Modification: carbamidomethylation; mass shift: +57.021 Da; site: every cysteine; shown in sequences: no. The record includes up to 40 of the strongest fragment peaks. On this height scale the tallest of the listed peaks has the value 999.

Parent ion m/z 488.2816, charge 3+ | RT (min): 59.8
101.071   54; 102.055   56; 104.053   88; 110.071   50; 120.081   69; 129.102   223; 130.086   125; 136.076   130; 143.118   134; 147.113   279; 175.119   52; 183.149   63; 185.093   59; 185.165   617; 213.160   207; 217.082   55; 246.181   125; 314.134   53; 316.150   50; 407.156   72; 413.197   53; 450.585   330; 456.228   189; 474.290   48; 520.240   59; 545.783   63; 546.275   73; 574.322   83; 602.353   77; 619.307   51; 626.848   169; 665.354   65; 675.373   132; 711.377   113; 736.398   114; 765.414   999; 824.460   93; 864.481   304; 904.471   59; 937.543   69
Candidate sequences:
1. LPSEVLLHNEAIK [high]
Modifications: none; Elemental formula: C66H111N17O20; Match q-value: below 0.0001; Neutral mass: 1461.823 Da
Peak identities:
102.06: imm(E)
110.07: imm(H)
129.10: y1-H2O
130.09: y1-NH3
147.11: y1
183.15: a2
314.13: int. PSE
316.15: int. SEV
450.59: y12+++
574.32: y5
626.85: y11++
675.37: y12++
711.38: y6
824.46: y7
937.54: y8

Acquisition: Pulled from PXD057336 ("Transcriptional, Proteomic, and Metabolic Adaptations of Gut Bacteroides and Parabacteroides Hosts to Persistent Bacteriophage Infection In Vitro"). Proteins were proteolysed with trypsin. Setup: Orbitrap Exploris 480, HCD.